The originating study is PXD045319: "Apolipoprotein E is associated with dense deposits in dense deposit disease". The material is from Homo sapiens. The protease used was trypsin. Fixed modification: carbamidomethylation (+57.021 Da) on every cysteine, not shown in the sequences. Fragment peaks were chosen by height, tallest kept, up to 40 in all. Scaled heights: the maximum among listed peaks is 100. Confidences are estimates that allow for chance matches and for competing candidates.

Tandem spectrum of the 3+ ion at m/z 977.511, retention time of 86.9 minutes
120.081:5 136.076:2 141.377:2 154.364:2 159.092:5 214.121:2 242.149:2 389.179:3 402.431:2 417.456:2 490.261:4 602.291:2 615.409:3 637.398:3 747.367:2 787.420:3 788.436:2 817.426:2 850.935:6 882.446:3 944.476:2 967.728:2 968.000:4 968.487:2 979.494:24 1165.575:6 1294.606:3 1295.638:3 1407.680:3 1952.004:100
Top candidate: ASFTVNVLFPPGPPVIEWPGLDEGHVR
Conf.: tentative
Alternative assignments: -
Neutral mass: 2929.511 Da
Explained peaks: 120.081 = F immonium, 159.092 = W immonium, 389.179 = b4-18, 490.261 = y9^2, 602.291 = b6-18, 850.935 = y15^2, 882.446 = y8, 968.000 = y18-17^2, 979.494 = y9, 1165.575 = y10, 1294.606 = y11, 1407.680 = y12, 1952.004 = b18